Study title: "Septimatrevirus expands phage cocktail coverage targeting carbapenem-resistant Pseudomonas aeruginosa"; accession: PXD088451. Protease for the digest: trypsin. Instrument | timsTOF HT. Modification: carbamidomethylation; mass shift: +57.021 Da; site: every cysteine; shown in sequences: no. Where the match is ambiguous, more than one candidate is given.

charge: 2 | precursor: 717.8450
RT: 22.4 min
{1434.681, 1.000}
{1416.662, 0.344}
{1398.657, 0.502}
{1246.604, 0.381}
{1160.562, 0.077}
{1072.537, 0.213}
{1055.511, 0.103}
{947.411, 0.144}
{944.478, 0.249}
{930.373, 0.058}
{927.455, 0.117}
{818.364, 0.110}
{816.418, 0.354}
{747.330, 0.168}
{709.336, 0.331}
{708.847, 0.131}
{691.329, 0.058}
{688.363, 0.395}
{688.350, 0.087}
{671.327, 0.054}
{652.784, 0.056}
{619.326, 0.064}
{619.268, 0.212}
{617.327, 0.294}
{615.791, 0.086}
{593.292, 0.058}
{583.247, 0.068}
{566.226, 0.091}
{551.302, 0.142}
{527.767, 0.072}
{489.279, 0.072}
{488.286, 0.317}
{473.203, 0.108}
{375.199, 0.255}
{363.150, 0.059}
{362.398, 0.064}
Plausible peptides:
- STSSQQQAELNNK (prob. 0.99)
PTMs: none | Calculated monoisotopic mass: 1433.6746 Da | Cleavages seen: 8 of 12 | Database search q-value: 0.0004 | Termini: one end was not made by the enzyme
Fragment annotation: {"363.150": "b4", "375.199": "y3", "473.203": "b5-H2O", "488.286": "y4", "527.767": "y9-H2O^2+", "617.327": "y5", "619.268": "b6", "688.363": "y6", "708.847": "precursor-H2O^2+", "709.336": "precursor-NH3^2+", "747.330": "b7", "816.418": "y7", "818.364": "b8", "927.455": "y8-NH3", "930.373": "b9-NH3", "944.478": "y8", "947.411": "b9", "1055.511": "y9-NH3", "1072.537": "y9", "1246.604": "y11", "1434.681": "precursor"}